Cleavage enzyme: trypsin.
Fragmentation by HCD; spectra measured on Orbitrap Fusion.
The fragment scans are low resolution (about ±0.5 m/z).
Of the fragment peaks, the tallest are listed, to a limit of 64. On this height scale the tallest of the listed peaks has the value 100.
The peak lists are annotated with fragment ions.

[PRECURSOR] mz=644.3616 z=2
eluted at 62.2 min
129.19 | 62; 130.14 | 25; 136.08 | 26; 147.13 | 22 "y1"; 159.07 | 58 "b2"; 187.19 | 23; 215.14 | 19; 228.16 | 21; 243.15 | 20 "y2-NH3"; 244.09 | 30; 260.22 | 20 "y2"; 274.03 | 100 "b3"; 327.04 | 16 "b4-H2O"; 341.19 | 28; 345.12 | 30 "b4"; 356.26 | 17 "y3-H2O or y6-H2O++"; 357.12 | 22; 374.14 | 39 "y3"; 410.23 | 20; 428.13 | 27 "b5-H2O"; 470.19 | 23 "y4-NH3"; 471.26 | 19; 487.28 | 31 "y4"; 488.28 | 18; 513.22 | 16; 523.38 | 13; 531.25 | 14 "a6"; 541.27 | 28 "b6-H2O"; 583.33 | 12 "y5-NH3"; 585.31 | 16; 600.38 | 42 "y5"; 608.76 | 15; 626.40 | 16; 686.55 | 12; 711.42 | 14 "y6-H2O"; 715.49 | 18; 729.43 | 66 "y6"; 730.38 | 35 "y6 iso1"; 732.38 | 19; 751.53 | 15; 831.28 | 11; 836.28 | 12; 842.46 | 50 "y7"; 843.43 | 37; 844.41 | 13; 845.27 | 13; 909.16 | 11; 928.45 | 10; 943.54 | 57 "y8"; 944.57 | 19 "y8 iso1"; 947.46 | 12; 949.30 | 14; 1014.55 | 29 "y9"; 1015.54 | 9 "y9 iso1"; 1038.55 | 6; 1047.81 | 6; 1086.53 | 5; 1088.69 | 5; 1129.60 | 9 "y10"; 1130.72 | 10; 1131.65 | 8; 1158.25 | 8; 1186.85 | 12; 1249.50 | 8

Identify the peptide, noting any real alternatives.
TGDATIEIINLK
Match confidence: very high, 99%

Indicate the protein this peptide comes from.
Coxsackievirus and adenovirus receptor homolog isoform X1 (cxadr.L, A0A1L8HCY3), residues 100 to 111.

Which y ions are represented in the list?
y1, y2, y3, y4, y5, y6, y7, y8, y9 and y10.

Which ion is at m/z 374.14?
m/z 374.14 = y3; the last 3 residues (NLK), charge 1+.

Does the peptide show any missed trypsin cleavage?
None present.